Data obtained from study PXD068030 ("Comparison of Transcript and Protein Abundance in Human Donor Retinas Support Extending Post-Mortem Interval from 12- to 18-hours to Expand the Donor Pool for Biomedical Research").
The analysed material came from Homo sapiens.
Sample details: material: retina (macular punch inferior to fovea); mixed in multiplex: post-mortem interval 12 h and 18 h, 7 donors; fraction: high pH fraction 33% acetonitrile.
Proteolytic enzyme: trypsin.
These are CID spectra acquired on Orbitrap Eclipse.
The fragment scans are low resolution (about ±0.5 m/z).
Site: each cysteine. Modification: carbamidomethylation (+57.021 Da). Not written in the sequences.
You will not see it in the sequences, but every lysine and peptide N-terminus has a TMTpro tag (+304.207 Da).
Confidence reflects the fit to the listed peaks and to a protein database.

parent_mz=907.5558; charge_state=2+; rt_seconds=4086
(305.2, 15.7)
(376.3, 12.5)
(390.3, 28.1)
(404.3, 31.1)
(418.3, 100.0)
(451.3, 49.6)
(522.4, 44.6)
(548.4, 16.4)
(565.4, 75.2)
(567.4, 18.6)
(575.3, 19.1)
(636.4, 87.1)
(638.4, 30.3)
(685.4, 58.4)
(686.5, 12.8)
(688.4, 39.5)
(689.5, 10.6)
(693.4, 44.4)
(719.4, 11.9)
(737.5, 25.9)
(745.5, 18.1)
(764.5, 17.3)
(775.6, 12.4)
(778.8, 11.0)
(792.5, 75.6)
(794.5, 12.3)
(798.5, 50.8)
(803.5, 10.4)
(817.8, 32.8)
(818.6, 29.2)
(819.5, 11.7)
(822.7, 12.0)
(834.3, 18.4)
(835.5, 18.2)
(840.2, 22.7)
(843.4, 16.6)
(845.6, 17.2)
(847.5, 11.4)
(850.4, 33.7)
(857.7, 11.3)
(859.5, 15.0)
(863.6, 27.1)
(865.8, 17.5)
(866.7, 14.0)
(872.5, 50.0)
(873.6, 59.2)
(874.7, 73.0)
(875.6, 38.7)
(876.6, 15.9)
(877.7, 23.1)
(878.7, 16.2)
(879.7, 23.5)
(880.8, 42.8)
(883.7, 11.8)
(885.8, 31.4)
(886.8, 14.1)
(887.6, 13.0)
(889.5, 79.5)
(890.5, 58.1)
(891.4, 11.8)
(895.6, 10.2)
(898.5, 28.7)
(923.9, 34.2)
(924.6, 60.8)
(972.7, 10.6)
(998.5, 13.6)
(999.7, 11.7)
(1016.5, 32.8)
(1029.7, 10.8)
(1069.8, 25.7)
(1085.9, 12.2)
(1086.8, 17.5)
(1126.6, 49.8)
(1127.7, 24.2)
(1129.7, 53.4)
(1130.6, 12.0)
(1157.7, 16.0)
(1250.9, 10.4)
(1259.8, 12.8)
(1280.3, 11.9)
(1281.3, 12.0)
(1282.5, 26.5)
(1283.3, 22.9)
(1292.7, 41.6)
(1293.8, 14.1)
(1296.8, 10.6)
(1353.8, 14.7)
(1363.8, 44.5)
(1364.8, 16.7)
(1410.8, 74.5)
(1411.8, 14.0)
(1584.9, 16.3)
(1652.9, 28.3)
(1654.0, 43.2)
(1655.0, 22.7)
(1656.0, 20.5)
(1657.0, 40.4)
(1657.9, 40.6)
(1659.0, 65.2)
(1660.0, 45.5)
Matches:
1. VGGGIGGTILYAK	0.99
Mods: only the fixed ones; Monoisotopic mass: 1813.0959 Da; Error: +0.7 ppm; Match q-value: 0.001; Species: Homo sapiens; Observed mass: 1813.097 Da; Peptide ends: one end was not made by the enzyme; Order not shown by the fragments: G7-I9
Fragment annotation: 376.3 (a1) | 404.3 (b1) | 451.3 (y1) | 522.4 (y2) | 575.3 (b4) | 685.4 (y3) | 686.5 (y3 iso1) | 688.4 (b5) | 689.5 (b5 iso1) | 745.5 (b6) | 798.5 (y4) | 898.5 (p-H2O 2+) | 998.5 (b9-H2O) | 1016.5 (b9) | 1069.8 (y7) | 1126.6 (y8) | 1127.7 (y8 iso1) | 1129.7 (b10) | 1130.6 (b10 iso1) | 1292.7 (b11) | 1293.8 (b11 iso1) | 1296.8 (y10) | 1353.8 (y11) | 1363.8 (b12) | 1364.8 (b12 iso1) | 1410.8 (y12) | 1411.8 (y12 iso1)